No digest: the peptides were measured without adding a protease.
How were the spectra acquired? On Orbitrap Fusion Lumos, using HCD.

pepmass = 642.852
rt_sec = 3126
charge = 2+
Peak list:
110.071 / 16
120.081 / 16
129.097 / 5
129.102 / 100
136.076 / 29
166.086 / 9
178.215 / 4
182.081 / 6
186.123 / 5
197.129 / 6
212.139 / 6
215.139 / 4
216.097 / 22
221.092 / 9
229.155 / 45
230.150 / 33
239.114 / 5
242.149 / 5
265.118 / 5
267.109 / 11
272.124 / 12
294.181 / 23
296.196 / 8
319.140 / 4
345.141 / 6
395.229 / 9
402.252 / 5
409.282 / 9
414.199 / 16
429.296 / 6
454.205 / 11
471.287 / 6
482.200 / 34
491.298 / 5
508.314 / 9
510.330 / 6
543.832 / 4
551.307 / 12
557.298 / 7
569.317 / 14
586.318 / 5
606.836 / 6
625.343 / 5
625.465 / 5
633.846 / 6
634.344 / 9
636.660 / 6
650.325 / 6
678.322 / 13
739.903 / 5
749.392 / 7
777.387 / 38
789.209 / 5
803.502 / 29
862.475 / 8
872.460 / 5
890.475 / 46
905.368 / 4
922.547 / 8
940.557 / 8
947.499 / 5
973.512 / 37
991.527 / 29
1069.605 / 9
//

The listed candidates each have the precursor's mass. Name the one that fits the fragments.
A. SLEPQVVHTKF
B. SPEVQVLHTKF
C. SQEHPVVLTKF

SQEHPVVLTKF, choice C. b and y ions matched: 5 for A, 5 for B and 15 for C.

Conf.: very high, 99%
Assigned peaks: 110.07 Imm-H, 120.08 Imm-F, 166.09 y1, 197.13 int(PV), 212.14 int(TK-H2O), 215.14 int(LT), 216.10 b2, 230.15 int(TK), 239.11 int(EH-CO), 267.11 int(EH), 294.18 y2, 296.20 int(PVV), 345.14 b3, 395.23 y3, 402.25 y7 2+, 409.28 int(PVVL), 454.21 a4, 482.20 b4, 508.31 y4, 510.33 int(PVVLT), 551.31 b10-H2O 2+, 633.85 prec-H2O 2+, 634.34 prec-NH3 2+, 650.33 a6, 678.32 b6, 749.39 a7, 777.39 b7, 803.50 y7, 862.48 a8, 872.46 b8-H2O, 890.48 b8, 922.55 y8-H2O, 940.56 y8, 973.51 b9-H2O, 991.53 b9, 1069.61 y9